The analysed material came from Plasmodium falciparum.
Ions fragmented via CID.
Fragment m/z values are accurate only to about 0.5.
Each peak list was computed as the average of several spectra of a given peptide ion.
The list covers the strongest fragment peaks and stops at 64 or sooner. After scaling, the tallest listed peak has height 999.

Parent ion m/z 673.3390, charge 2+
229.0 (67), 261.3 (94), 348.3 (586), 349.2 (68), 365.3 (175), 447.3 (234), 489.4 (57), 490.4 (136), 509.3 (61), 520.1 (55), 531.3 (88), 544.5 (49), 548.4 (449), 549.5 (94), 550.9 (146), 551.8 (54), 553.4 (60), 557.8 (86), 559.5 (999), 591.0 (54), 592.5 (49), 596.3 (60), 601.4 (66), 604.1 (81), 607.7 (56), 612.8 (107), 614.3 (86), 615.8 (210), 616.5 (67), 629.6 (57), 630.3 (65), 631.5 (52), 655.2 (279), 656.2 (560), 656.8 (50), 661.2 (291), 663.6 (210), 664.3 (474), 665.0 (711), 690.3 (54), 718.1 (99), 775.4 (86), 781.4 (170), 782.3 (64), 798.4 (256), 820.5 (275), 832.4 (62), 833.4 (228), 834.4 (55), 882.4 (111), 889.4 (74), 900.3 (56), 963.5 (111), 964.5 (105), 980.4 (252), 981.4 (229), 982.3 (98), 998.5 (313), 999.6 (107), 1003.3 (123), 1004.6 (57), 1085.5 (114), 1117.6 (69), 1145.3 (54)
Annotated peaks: 261.3 is y2, 348.3 is y3, 447.3 is y4, 548.4 is y5, 661.2 is y6, 775.4 is y7, 889.4 is y8, 1003.3 is y9, 1117.6 is y10, 559.5 is y10(2+), 615.8 is y11(2+), 229.0 is b2, 798.4 is b7, 998.5 is b9, 1085.5 is b10, 531.3 is y5-NH3, 553.4 is b5-H2O, 781.4 is b7-NH3, 882.4 is b8-NH3, 980.4 is b9-H2O, 664.3 is precursor-H2O(2+), 549.5 is y5 13C, 782.3 is b7-NH3 13C, 999.6 is b9 13C
Plausible peptides:
1. DINNNNITVSNK | confident, 99%
PTMs: none; Elemental formula: C54H92N18O22; Theoretical neutral mass: 1344.6634 Da; Bonds covered: 10 of 11; Residues whose order the peaks leave open: N11-K12